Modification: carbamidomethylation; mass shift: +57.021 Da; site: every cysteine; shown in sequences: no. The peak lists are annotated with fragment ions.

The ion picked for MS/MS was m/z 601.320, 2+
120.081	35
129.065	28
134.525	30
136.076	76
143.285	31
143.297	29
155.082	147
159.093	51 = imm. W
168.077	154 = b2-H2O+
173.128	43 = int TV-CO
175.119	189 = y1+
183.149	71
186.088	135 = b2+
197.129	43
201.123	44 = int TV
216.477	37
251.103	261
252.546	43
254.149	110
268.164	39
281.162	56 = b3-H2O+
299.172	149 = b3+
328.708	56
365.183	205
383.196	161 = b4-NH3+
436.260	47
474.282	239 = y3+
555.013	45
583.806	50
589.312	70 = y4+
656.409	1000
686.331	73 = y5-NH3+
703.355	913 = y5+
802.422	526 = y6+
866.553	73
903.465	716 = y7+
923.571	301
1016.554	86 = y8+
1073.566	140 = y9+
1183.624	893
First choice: QGLTVNDLWR (confidence 0.99)
Calculated mass: 1200.6251 Da | Cleavages seen: 8 of 9 | From protein: Probable multidrug resistance-associated protein lethal(2)03659 (LOC113493522, A0A7E5VGA4) | Residues: 37-46 | Species: Trichoplusia ni | Observed mass: 1200.625 Da | Residues the ladder does not order: L8-W9

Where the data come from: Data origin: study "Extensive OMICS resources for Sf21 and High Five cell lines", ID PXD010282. The study's record names Spodoptera frugiperda and Trichoplusia ni. Experimental condition: strain: High Five; material: cells; extract: tryptic peptides, high pH reversed-phase prefractionated; method: MaxQuant Andromeda peak list, HCD FTMS. Digest: trypsin. Multiply charged fragments may be listed at their singly charged m/z, since the data were charge-deconvoluted.